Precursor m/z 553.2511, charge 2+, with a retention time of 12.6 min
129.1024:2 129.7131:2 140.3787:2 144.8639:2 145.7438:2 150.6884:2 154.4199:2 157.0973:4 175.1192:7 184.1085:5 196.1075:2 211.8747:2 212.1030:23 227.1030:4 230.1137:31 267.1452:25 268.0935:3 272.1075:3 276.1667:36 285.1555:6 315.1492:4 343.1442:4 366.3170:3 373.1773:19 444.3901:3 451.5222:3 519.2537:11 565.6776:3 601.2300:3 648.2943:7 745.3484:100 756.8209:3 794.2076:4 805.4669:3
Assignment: AGTMPEQDTR
P(correct): 99%
Modifications: none
Monoisotopic mass: 1104.4870 Da
Precursor mass error: +0.6 ppm
Matched intensity: 72%
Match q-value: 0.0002
From protein: Transmembrane protein (THSYN_18615, A0A2K8UAZ8)
Protein positions: 226-235
Observed mass: 1104.488 Da
Peak annotations:
745.3484 y6
276.1667 y2
230.1137 b3
212.1030 b3-H2O
373.1773 y6(2+)
519.2537 y4
648.2943 y5
175.1192 y1
227.1030 int(PE)
343.1442 b4-H2O

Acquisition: The analysed material came from Candidatus Thiodictyon syntrophicum str. Cad16. Experimental condition: strain: Cad16T; genome: GCA_002813775.1; material: cells from in situ dialysis bag culture; medium: autotrophic Pfennig's medium II; setting: Lake Cadagno chemocline, in situ. Cleaved with trypsin. Acquired on Q Exactive with HCD.